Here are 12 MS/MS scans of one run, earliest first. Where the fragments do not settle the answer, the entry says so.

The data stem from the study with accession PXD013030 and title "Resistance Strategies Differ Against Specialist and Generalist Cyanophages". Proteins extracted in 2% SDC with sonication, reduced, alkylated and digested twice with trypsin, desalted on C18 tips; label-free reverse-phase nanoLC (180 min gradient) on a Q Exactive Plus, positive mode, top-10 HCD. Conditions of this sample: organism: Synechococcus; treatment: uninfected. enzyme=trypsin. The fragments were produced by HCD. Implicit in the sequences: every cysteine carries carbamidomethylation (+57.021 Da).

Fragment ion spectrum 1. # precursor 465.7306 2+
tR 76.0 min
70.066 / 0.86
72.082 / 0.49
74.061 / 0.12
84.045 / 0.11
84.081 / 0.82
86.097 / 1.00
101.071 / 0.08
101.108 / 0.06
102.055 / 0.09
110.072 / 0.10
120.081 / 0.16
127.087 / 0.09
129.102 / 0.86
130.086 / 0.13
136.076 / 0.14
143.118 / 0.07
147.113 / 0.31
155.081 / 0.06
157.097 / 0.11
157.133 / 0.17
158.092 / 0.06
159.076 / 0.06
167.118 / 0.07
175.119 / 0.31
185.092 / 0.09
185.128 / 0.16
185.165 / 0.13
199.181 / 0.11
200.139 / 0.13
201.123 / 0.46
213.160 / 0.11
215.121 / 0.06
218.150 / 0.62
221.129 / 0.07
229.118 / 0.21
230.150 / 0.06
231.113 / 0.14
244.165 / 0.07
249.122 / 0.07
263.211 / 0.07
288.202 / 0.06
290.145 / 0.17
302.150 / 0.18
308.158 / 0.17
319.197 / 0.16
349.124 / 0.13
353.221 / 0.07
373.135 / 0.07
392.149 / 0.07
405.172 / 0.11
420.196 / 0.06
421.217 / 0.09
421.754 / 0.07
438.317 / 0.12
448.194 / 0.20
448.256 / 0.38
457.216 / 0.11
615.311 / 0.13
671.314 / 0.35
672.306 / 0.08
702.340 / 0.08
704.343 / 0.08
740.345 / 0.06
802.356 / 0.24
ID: DLSPIN(deam)DR
Assignment confidence: 0.70
Other contenders: another sequence or form [0.30]
Annotated peaks:
m/z 70.07: immonium P
m/z 86.10: immonium L/I
m/z 158.09: y1-17
m/z 175.12: y1
m/z 201.12: a2
m/z 229.12: b2
m/z 290.15: y2
m/z 308.16: y5^2
m/z 405.17: y3
m/z 457.22: p-17^2
m/z 615.31: y5
m/z 702.34: y6

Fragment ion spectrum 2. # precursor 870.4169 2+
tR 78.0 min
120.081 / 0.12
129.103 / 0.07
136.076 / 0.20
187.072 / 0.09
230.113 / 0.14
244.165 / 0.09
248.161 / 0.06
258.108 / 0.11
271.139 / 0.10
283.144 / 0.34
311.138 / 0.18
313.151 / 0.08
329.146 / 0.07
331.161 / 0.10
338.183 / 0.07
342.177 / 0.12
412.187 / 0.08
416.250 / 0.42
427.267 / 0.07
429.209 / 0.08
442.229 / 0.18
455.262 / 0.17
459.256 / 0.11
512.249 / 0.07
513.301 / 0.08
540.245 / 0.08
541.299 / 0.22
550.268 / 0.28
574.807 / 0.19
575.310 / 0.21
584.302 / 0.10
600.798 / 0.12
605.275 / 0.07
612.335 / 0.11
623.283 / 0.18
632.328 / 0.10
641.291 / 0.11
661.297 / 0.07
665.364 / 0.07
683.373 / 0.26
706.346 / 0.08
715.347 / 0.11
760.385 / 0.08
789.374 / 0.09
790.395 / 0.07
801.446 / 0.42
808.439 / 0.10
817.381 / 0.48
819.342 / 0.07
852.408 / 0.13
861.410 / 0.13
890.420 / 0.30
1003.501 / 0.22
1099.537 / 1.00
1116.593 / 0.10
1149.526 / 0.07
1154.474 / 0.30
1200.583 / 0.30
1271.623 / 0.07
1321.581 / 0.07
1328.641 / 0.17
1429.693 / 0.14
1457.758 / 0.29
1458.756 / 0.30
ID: FYTGATPNQQSEPATK
Assignment confidence: 0.99
Mods: none; Termini: one end was not made by the enzyme; Order not shown by the fragments: F1-Y2, P7-Q9, S11-E12, P13-A14, T15-K16
Annotated peaks:
m/z 120.08: immonium F
m/z 129.10: y1-18
m/z 136.08: immonium Y
m/z 230.11: internal TGA
m/z 248.16: y2
m/z 283.14: a2
m/z 311.14: b2
m/z 313.15: internal TPN
m/z 331.16: internal TGAT
m/z 412.19: b3
m/z 416.25: y4
m/z 512.25: a5
m/z 540.25: b5
m/z 550.27: y10^2
m/z 600.80: y11^2
m/z 623.28: b6-18
m/z 632.33: y6
m/z 641.29: b6
m/z 706.35: y14-18^2
m/z 715.35: y14^2
m/z 760.39: y7
m/z 861.41: p-18^2
m/z 1099.54: y10
m/z 1200.58: y11
m/z 1271.62: y12
m/z 1328.64: y13
m/z 1429.69: y14

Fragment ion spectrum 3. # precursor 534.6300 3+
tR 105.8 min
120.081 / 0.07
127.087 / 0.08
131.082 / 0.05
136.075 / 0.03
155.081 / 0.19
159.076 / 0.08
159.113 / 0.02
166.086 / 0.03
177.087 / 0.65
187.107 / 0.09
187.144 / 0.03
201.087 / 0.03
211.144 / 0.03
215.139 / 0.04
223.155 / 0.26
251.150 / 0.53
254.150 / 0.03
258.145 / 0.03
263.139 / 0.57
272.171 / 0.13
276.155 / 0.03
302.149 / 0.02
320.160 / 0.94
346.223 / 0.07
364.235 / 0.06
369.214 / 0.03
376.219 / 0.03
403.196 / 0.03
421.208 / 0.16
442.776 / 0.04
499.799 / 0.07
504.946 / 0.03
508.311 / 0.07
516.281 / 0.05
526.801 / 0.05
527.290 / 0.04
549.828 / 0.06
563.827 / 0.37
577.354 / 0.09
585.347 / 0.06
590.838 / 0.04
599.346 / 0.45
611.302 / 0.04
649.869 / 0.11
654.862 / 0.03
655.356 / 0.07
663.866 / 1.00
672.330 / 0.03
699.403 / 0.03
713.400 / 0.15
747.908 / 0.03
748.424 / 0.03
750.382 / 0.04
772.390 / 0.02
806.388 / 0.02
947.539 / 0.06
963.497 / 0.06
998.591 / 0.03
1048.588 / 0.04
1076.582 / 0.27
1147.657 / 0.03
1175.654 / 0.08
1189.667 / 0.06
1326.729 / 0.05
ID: HLLGRPPINQAEVSA
Assignment confidence: 0.99
Mods: none; Termini: one end was not made by the enzyme; Order not shown by the fragments: H1-L2, G4-R5, P6-I8, S14-A15
Annotated peaks:
m/z 159.08: y2-18
m/z 159.11: internal VS-28
m/z 177.09: y2
m/z 187.11: internal VS
m/z 201.09: internal AE
m/z 211.14: internal PI
m/z 223.16: a2
m/z 251.15: b2
m/z 258.15: y3-18
m/z 276.16: y3
m/z 346.22: b3-18
m/z 364.24: b3
m/z 442.78: b8^2
m/z 499.80: b9^2
m/z 563.83: b10^2
m/z 577.35: b5
m/z 590.84: b11-17^2
m/z 599.35: b11^2
m/z 654.86: b12-18^2
m/z 655.36: b12-17^2
m/z 663.87: b12^2
m/z 713.40: b13^2
m/z 747.91: b14-18^2
m/z 998.59: b9
m/z 1326.73: b12

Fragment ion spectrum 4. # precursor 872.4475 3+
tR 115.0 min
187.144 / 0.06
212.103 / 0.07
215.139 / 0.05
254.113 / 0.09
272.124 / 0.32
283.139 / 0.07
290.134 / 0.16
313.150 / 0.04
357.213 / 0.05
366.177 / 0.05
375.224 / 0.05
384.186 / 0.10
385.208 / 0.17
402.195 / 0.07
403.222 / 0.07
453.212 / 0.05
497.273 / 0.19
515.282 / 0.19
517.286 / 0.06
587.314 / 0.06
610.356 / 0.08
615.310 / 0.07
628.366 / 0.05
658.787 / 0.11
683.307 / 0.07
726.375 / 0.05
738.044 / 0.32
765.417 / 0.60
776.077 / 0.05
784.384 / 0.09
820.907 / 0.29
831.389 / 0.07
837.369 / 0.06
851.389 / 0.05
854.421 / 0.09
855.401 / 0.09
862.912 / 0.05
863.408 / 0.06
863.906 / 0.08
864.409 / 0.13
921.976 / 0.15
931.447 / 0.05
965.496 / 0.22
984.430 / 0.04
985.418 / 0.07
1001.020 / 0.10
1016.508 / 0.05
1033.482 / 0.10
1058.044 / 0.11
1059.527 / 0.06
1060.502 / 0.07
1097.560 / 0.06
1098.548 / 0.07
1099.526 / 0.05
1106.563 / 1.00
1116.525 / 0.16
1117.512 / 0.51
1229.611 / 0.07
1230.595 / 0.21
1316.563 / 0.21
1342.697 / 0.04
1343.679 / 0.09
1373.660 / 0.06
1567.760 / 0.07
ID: TSTLPNASTPDPASLQPSVRPGAHGR isolated at M+1
Assignment confidence: 0.90
Mods: none; Order not shown by the fragments: T1-T3, T9-D11, P12-Q16, P17-P21, G22-R26
Annotated peaks:
m/z 272.12: b3-18
m/z 283.14: internal PNA
m/z 290.13: b3
m/z 313.15: internal QPS
m/z 375.22: a4
m/z 385.21: b4-18
m/z 403.22: b4
m/z 497.27: internal PASLQ
m/z 517.29: y10^2
m/z 765.42: y15^2
m/z 921.98: y18^2
m/z 965.50: y19^2
m/z 1001.02: y20^2
m/z 1058.04: y21^2
m/z 1059.53: b21^2
m/z 1097.56: y22-18^2
m/z 1106.56: y22^2

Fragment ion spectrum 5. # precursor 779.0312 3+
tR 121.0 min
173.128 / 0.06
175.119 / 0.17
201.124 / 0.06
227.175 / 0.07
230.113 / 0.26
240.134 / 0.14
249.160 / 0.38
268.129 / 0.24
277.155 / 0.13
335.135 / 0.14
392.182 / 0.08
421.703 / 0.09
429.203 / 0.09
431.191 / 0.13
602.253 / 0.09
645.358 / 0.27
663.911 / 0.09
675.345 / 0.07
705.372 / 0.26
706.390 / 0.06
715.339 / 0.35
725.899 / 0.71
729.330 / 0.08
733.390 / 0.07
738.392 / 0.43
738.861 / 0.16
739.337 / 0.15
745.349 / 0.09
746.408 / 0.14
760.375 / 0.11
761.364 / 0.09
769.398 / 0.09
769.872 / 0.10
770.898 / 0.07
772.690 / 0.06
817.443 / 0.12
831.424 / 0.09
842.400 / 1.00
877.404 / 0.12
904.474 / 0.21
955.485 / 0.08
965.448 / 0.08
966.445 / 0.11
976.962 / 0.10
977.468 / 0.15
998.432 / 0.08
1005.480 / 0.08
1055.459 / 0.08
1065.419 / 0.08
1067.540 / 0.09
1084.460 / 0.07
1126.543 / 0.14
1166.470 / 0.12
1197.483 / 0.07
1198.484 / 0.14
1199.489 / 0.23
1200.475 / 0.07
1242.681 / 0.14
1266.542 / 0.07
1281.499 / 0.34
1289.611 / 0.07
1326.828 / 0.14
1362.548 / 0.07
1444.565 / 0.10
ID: FPYTTQMEGPNYSATPEGKSK isolated at M+2
Assignment confidence: 0.90
Mods: none; Order not shown by the fragments: F1-E8, P10-N11, P16-K21
Annotated peaks:
m/z 645.36: y6
m/z 746.41: y7
m/z 772.69: p-17^3
m/z 817.44: y8
m/z 904.47: y9
m/z 998.43: b8
m/z 1055.46: b9
m/z 1067.54: y10
m/z 1266.54: b11

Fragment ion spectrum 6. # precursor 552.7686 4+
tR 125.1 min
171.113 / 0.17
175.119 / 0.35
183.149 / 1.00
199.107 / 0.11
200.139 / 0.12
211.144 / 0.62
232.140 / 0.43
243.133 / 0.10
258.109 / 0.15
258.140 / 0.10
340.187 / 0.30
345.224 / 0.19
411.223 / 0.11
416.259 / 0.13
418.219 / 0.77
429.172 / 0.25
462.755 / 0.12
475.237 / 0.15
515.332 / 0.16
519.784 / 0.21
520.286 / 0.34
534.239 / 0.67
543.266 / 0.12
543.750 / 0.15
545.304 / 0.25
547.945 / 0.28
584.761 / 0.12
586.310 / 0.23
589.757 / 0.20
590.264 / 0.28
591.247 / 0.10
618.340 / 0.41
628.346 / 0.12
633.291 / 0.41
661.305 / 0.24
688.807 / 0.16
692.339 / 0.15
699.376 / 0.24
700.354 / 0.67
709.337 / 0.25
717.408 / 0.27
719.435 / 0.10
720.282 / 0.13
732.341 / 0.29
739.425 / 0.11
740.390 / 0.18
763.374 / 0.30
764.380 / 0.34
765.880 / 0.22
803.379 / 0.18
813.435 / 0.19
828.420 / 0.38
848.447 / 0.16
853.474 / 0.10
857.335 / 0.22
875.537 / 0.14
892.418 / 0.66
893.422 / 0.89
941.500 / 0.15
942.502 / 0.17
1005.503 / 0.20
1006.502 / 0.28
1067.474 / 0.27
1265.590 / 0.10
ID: RFNPANLEPTPLHEDEDGR isolated at M+1
Assignment confidence: 0.99
Mods: none; Order not shown by the fragments: R1-N3, P11-L12, E14-D17
Annotated peaks:
m/z 175.12: y1
m/z 232.14: y2
m/z 258.14: b4^2
m/z 340.19: internal LEP
m/z 418.22: b3
m/z 429.17: y7^2
m/z 534.24: y9^2
m/z 584.76: y10^2
m/z 586.31: b5
m/z 633.29: y11^2
m/z 688.81: y12-18^2
m/z 700.35: b6
m/z 720.28: y6
m/z 813.44: b7
m/z 857.34: y7
m/z 1067.47: y9
m/z 1265.59: y11

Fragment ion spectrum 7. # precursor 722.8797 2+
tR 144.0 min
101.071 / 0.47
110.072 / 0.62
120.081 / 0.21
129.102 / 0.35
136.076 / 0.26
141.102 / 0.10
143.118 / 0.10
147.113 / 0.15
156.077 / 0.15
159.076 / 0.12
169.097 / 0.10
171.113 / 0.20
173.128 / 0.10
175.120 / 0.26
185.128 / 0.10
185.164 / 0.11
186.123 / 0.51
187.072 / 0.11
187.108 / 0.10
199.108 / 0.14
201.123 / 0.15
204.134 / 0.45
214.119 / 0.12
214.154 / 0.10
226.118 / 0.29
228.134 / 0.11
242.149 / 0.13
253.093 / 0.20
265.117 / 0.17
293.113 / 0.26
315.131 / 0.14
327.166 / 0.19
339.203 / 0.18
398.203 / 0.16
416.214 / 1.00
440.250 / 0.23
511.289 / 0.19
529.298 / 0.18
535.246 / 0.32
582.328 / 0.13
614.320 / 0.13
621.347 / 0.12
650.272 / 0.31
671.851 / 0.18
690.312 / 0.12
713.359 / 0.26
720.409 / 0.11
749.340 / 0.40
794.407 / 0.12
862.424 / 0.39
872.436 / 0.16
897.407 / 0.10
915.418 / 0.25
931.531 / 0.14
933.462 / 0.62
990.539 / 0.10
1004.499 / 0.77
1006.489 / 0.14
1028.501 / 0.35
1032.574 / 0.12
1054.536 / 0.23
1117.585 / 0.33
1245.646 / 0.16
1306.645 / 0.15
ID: TPQLAALVDGESSR isolated at M+1
Assignment confidence: 0.99
Mods: none; Order not shown by the fragments: G10-S13
Annotated peaks:
m/z 101.07: immonium Q
m/z 171.11: a2
m/z 175.12: y1
m/z 199.11: b2
m/z 327.17: b3
m/z 339.20: internal PQL
m/z 440.25: b4
m/z 511.29: b5
m/z 535.25: y5
m/z 582.33: b6
m/z 614.32: y12-18^2
m/z 650.27: y6
m/z 671.85: y13^2
m/z 749.34: y7
m/z 862.42: y8
m/z 933.46: y9
m/z 1004.50: y10
m/z 1117.59: y11
m/z 1245.65: y12

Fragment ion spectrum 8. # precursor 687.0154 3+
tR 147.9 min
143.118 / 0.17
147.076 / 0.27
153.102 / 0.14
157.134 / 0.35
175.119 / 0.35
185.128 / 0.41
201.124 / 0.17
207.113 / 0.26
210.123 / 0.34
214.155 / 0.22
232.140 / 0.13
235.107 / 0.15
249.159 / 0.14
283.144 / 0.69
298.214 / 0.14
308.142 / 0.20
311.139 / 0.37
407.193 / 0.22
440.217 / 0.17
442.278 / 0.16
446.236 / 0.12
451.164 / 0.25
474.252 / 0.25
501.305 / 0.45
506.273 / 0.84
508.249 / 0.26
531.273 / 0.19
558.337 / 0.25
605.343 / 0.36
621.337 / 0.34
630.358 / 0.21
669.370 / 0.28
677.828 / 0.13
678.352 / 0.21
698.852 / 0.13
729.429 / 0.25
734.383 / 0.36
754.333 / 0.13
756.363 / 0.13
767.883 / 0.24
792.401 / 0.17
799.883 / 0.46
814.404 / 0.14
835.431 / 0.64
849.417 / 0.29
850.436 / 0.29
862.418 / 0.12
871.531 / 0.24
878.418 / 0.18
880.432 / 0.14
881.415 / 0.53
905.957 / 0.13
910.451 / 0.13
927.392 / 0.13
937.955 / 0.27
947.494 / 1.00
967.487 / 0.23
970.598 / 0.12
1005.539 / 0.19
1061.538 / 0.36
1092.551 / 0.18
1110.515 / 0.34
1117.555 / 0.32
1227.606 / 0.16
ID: HVDGVIGNSSSGLTEVPSFR isolated at M+1
Assignment confidence: 0.99
Mods: none; Order not shown by the fragments: H1-V5, P17-F19
Annotated peaks:
m/z 175.12: y1
m/z 440.22: b9^2
m/z 506.27: y4
m/z 508.25: b5
m/z 605.34: y5
m/z 621.34: b6
m/z 678.35: b7
m/z 734.38: y6
m/z 767.88: b16-18^2
m/z 792.40: b8
m/z 835.43: y7
m/z 862.42: b9-17
m/z 1005.54: y9
m/z 1092.55: y10
m/z 1110.52: b12

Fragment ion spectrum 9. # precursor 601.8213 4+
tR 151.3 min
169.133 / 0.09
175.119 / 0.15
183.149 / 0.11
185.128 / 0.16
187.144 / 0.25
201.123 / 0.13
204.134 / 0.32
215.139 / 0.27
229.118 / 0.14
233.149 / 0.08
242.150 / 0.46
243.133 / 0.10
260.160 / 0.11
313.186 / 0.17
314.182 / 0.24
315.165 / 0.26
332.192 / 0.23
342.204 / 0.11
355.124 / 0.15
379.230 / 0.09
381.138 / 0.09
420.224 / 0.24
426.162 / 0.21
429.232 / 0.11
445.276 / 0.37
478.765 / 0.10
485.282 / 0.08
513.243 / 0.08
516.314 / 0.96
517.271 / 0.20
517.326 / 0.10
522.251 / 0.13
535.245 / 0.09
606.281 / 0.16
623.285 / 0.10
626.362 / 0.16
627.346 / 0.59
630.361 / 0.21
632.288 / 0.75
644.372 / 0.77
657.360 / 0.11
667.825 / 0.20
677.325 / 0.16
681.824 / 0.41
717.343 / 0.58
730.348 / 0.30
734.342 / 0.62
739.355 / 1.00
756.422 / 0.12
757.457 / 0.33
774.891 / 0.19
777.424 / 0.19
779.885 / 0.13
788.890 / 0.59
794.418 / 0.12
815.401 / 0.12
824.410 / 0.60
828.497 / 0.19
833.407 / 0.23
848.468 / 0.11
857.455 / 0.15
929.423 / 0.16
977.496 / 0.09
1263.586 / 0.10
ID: LTPIEQHHAETYGVALQALQGK
Assignment confidence: 0.90
Mods: none; Termini: one end was not made by the enzyme; Order not shown by the fragments: L1-T2, P3-G13, G21-K22
Annotated peaks:
m/z 185.13: internal AL
m/z 187.14: a2
m/z 204.13: y2
m/z 215.14: b2
m/z 242.15: internal LQ
m/z 243.13: internal IE
m/z 313.19: internal ALQ
m/z 314.18: y3-18
m/z 315.17: y3-17
m/z 332.19: y3
m/z 379.23: y7^2
m/z 445.28: y4
m/z 516.31: y5
m/z 627.35: y6-17
m/z 644.37: y6
m/z 730.35: b13-18^2
m/z 739.36: b13^2
m/z 757.46: y7
m/z 779.89: b14-18^2
m/z 788.89: b14^2
m/z 815.40: b15-18^2
m/z 824.41: b15^2
m/z 828.50: y8

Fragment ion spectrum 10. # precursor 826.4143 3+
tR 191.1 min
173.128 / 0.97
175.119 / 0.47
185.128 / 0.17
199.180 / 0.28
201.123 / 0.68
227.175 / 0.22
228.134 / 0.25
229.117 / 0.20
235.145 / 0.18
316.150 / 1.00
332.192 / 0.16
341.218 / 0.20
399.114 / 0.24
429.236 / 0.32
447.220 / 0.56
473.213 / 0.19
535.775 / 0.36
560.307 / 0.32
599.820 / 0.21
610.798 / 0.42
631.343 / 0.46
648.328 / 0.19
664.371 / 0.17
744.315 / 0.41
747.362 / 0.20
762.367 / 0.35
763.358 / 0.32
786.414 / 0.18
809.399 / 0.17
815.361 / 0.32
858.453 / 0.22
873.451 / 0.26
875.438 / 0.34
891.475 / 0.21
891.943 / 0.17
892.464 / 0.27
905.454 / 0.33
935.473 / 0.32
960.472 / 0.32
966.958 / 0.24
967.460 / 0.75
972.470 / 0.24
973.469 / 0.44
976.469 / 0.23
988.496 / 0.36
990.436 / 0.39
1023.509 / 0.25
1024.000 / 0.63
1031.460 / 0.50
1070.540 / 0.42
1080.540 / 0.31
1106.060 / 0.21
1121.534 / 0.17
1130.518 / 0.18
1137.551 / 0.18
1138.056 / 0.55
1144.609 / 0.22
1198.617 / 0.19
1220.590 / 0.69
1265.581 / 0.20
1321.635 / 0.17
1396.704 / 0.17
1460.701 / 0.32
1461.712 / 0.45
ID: SLDLISTFHPELGSGQM(ox)LEVER isolated at M+3
Assignment confidence: 0.85
Other contenders: another sequence or form [0.15]
Mods: oxidation on M17; Order not shown by the fragments: S1-L2, S6-H9, P10-L12, G13-E21
Annotated peaks:
m/z 173.13: a2
m/z 175.12: y1
m/z 201.12: b2
m/z 316.15: b3
m/z 429.24: b4
m/z 473.21: internal STFH
m/z 966.96: y17^2
m/z 967.46: y17^2 isotope
m/z 1023.51: y18^2
m/z 1121.53: y10
m/z 1137.55: y20^2
m/z 1138.06: y20^2 isotope
m/z 1396.70: y13-64
m/z 1460.70: y13
m/z 1461.71: y13 isotope

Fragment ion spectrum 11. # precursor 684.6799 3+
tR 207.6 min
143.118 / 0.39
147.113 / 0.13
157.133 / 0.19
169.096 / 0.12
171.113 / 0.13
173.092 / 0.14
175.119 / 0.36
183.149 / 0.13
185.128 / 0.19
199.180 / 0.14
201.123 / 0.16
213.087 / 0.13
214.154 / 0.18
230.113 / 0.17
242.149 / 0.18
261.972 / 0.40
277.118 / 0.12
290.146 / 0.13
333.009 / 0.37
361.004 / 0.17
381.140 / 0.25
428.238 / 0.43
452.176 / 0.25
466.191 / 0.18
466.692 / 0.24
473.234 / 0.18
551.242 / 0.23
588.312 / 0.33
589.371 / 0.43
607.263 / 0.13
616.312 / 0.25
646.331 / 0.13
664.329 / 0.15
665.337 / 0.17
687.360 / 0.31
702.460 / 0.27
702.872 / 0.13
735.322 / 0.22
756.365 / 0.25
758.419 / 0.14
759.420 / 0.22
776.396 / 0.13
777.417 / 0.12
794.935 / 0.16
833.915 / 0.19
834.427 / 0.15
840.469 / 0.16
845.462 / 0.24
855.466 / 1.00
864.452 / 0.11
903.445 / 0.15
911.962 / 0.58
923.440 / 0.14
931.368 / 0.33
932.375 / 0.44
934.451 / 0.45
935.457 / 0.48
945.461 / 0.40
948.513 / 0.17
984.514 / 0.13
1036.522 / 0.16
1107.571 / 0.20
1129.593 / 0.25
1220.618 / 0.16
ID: TQGVDLSSLLAPIQSSEER + a sodium ion in place of a proton (+21.982 Da) (site open)
Assignment confidence: 0.40
Other contenders: another sequence or form [0.60]
Annotated peaks:
m/z 175.12: y1
m/z 213.09: b2-17
m/z 230.11: b2
m/z 473.23: y8^2
m/z 607.26: y5
m/z 735.32: y6
m/z 833.92: y15^2
m/z 903.45: y17-17^2
m/z 911.96: y17^2
m/z 923.44: b9
m/z 945.46: y8
m/z 1036.52: b10
m/z 1107.57: b11
m/z 1129.59: y10

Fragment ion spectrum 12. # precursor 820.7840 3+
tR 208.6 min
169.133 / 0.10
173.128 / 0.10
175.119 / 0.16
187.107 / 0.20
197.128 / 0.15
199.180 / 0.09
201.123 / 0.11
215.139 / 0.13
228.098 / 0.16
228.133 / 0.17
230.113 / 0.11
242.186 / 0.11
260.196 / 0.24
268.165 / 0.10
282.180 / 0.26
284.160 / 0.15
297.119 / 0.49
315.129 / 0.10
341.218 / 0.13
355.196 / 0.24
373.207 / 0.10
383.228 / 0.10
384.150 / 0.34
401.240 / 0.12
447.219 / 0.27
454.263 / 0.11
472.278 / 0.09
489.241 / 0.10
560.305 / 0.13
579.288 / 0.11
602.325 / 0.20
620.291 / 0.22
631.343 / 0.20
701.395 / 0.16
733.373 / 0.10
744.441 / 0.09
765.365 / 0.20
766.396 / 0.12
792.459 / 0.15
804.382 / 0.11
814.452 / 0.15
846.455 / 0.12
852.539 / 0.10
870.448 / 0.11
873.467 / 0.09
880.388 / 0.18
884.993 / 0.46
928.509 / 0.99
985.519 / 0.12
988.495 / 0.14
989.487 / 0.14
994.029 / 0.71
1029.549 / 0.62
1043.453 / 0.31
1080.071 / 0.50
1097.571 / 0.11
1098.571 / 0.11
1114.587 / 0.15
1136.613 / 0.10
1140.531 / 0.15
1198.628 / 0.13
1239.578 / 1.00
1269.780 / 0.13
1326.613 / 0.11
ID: VSLTAMSGQANEGELKELNLILK isolated at M+2
Assignment confidence: 0.90
Mods: none; Order not shown by the fragments: V1-S2, G8-Q9, A10-E12, G13-I21, L22-K23
Annotated peaks:
m/z 187.11: b2
m/z 242.19: y2-18
m/z 260.20: y2
m/z 282.18: b3-18
m/z 297.12: internal ANE-18
m/z 315.13: internal ANE
m/z 341.22: internal LNL
m/z 373.21: internal SLTA
m/z 383.23: b4-18
m/z 401.24: b4
m/z 454.26: b5-18
m/z 472.28: b5
m/z 792.46: y14^2
m/z 884.99: y16^2
m/z 928.51: y17^2
m/z 985.52: y18-17^2
m/z 994.03: y18^2
m/z 1029.55: y19^2
m/z 1080.07: y20^2
m/z 1136.61: y21^2
m/z 1269.78: y11